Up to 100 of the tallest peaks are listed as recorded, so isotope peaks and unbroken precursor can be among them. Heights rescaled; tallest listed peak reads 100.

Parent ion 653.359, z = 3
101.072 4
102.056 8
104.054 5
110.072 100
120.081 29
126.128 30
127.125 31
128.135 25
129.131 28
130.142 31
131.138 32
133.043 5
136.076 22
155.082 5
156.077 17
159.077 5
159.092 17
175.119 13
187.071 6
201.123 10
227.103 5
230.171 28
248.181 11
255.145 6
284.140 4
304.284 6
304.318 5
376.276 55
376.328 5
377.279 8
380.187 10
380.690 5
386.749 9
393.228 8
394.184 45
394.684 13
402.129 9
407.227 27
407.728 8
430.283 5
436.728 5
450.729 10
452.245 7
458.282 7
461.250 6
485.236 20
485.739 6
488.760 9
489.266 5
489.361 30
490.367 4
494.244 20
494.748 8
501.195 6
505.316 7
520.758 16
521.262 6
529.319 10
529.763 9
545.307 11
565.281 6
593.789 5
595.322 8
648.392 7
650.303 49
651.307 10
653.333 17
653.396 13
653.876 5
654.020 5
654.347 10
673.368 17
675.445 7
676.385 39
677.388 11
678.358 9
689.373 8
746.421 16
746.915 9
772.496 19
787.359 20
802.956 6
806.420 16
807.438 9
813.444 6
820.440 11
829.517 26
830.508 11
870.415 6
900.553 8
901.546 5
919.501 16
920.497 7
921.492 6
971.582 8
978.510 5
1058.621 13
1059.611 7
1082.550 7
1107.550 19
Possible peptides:
1) [+229.1629]-CTTDHISAAGPWLK[+229.1629] [almost certain, 99%]
Backbone bonds with an ion: 11 of 13
Organism: Rattus norvegicus
Residues the ladder does not order: T2-D4
Fragment annotation: imm H at 110.07; reporter at 126.13; reporter at 127.13; reporter at 128.14; reporter at 129.13; reporter at 130.14; reporter at 131.14; int. GP at 155.08; int. SA at 159.08; imm W at 159.09; int. IS at 201.12; intact tag at 230.17; int. PW at 284.14; y1 at 376.28; y1 isotope at 377.28; y4^2+ at 386.75; b5^2+ at 394.18; b5^2+ isotope at 394.68; b6^2+ at 450.73; b7-H2O^2+ at 485.24; b7-H2O^2+ isotope at 485.74; y2 at 489.36; y2 isotope at 490.37; b7^2+ at 494.24; b7^2+ isotope at 494.75; b8-H2O^2+ at 520.76; b8-H2O^2+ isotope at 521.26; b8^2+ at 529.76; b9^2+ at 565.28; b10^2+ at 593.79; b4 at 650.30; b4 isotope at 651.31; y3 at 675.45; y4 at 772.50; b5 at 787.36; y13^2+ at 813.44; y5 at 829.52; y6 at 900.55; y7 at 971.58; y8 at 1058.62

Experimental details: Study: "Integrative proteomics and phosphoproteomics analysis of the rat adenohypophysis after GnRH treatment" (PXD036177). Sample species: Rattus norvegicus. The sample: material: adenohypophysis; multiplexed conditions: negative control and GnRH (gonadorelin) treated. The enzyme used for digestion was trypsin. Tandem mass spectra were obtained on Q Exactive HF by means of HCD fragmentation.